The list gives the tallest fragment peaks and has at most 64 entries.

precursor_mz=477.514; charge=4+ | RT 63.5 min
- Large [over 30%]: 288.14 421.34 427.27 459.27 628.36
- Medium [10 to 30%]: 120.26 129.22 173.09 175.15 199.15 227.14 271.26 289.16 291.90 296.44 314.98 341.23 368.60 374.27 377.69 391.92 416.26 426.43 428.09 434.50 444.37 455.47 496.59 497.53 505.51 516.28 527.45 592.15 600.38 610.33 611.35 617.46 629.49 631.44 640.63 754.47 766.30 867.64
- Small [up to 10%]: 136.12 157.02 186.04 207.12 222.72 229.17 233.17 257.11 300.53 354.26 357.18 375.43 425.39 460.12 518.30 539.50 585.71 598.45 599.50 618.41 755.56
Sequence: SLRSPSPESVLHTLDLR
ID confidence: secure, 99%
Molecular formula: C82H139N25O27
Matched intensity: 43%
Cleavages seen: 11 of 16
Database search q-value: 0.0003
Labelled peaks: 175.15 is y1, 222.72 is b4^2, 271.26 is y2-NH3 or b5^2, 288.14 is y2, 357.18 is b3, 416.26 is a4, 427.27 is b4-NH3 or y11^3, 444.37 is b4, 516.28 is y4, 527.45 is y9^2, 592.15 is y10^2, 600.38 is y5-NH3 or a6, 610.33 is b6-H2O, 617.46 is y5, 618.41 is y5+i, 628.36 is b6, 629.49 is b6+i, 640.63 is y11^2, 754.47 is y6, 755.56 is y6+i, 867.64 is y7

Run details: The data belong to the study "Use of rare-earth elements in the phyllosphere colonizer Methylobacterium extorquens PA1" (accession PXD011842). Derived from Methylorubrum extorquens PA1. Experimental condition: strain: PA1; material: bacterial cells. Digested with trypsin. The instrument was Orbitrap Fusion, and the fragmentation method was HCD. Low-resolution MS/MS; allow 0.5 m/z on fragment masses.